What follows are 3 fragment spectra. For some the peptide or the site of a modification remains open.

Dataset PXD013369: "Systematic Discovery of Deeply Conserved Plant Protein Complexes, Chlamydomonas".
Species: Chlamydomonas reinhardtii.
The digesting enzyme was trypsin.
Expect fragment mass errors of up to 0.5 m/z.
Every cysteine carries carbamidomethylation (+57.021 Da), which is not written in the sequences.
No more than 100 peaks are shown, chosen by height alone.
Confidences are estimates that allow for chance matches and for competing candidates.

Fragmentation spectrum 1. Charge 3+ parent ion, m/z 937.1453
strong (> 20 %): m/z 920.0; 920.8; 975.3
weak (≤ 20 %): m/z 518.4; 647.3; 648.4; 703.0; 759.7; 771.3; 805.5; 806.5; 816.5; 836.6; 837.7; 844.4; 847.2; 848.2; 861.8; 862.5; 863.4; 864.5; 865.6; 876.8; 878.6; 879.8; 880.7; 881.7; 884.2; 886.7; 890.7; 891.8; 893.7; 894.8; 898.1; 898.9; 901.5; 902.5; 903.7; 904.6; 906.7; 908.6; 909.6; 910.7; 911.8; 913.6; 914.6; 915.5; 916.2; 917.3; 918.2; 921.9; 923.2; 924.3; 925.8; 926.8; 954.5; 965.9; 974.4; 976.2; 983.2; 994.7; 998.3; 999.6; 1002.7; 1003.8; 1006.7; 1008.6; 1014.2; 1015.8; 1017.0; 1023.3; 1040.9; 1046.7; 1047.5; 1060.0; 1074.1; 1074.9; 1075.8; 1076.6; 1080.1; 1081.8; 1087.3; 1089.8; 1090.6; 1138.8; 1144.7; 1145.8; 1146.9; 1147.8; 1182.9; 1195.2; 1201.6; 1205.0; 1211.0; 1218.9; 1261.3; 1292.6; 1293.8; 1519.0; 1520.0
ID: LLM(+15.99)PLVNEAFFLLSENVGSAEDIDR at M+1
Conf.: likely, 75%
Precursor neutral mass: 2808.414 Da (M+1 peak)
Peak labels: 518.4 (y4) | 647.3 (y5) | 805.5 (y7) | 862.5 (y8) | 906.7 (y16^2) | 1144.7 (b10) | 974.4 (b17^2) | 908.6 (b8-H2O) | 648.4 (y5 isotope) | 1145.8 (b10 isotope)

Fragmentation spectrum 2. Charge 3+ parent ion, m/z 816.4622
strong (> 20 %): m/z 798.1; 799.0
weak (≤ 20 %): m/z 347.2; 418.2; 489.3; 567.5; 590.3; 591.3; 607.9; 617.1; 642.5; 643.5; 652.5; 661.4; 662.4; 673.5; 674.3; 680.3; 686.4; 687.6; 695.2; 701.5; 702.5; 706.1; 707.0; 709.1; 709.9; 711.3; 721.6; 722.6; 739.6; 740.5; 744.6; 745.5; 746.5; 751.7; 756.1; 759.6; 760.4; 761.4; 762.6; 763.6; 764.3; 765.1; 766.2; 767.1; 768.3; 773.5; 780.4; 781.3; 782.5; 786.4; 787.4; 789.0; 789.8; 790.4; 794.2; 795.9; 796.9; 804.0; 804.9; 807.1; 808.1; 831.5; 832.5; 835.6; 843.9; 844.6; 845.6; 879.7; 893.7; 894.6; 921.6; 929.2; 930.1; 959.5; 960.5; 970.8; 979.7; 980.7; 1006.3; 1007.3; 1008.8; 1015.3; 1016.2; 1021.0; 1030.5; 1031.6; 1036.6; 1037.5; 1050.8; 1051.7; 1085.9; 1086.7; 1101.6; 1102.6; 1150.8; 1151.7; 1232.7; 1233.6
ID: LRPQLLAEDPVLAAQAVATAAAEK at M+1
Conf.: near certain, 99%
Matched intensity: 34% | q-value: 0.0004 | Precursor neutral mass: 2446.365 Da (M+1 peak) | Residues the ladder does not order: L1-E8, P10-V11, A22-K24
Peak labels: 347.2 (y3) | 418.2 (y4) | 489.3 (y5) | 590.3 (y6) | 661.4 (y7) | 760.4 (y8) | 831.5 (y9) | 959.5 (y10) | 1030.5 (y11) | 1101.6 (y12) | 921.6 (b8) | 1036.6 (b9) | 1232.7 (b11) | 673.5 (b12^2) | 709.1 (b13^2) | 744.6 (b14^2) | 843.9 (b16^2) | 893.7 (b17^2) | 929.2 (b18^2) | 979.7 (b19^2) | 1015.3 (b20^2) | 1050.8 (b21^2) | 591.3 (y6 isotope) | 662.4 (y7 isotope) | 761.4 (y8 isotope) | 832.5 (y9 isotope) | 960.5 (y10 isotope) | 1031.6 (y11 isotope) | 1037.5 (b9 isotope) | 1102.6 (y12 isotope)

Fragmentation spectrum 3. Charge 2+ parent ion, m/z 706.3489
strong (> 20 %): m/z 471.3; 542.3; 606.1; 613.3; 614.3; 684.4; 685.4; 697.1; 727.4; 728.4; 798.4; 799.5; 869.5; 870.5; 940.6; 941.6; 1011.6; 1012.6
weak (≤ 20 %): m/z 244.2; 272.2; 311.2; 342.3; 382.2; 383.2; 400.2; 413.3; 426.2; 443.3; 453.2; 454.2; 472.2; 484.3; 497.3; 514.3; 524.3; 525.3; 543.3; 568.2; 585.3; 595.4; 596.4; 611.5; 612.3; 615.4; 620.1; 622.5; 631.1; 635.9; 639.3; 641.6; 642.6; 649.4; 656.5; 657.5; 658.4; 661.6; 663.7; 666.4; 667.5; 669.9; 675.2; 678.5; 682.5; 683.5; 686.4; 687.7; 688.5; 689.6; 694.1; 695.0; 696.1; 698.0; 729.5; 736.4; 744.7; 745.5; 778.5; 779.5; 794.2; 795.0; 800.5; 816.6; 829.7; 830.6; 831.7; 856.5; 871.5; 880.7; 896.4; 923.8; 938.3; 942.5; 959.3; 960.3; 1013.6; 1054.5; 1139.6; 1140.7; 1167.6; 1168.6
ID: AEAGAAAAAPEADAPK at M+1
Conf.: near certain, 99%
Matched intensity: 72% | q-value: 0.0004 | Precursor neutral mass: 1410.683 Da (M+1 peak) | Residues the ladder does not order: A1-E2, G4-A5, P10-A14, P15-K16
Peak labels: 727.4 (y7) | 798.4 (y8) | 869.5 (y9) | 940.6 (y10) | 1011.6 (y11) | 1139.6 (y13) | 606.1 (y14^2) | 272.2 (b3) | 400.2 (b5) | 471.3 (b6) | 542.3 (b7) | 613.3 (b8) | 684.4 (b9) | 1167.6 (b14) | 413.3 (y4-NH3) | 484.3 (y5-NH3) | 497.3 (y11-H2O^2) | 311.2 (b4-H2O) | 382.2 (b5-H2O) | 453.2 (b6-H2O) | 524.3 (b7-H2O) | 595.4 (b8-H2O) | 666.4 (b9-H2O) | 443.3 (a6) | 514.3 (a7) | 697.1 (prec-H2O^2) | 454.2 (b6-H2O isotope) | 472.2 (b6 isotope) | 543.3 (b7 isotope) | 596.4 (b8-H2O isotope) | 614.3 (b8 isotope) | 667.5 (b9-H2O isotope) | 685.4 (b9 isotope) | 728.4 (y7 isotope) | 799.5 (y8 isotope) | 870.5 (y9 isotope) | 941.6 (y10 isotope) | 1012.6 (y11 isotope) | 1168.6 (b14 isotope)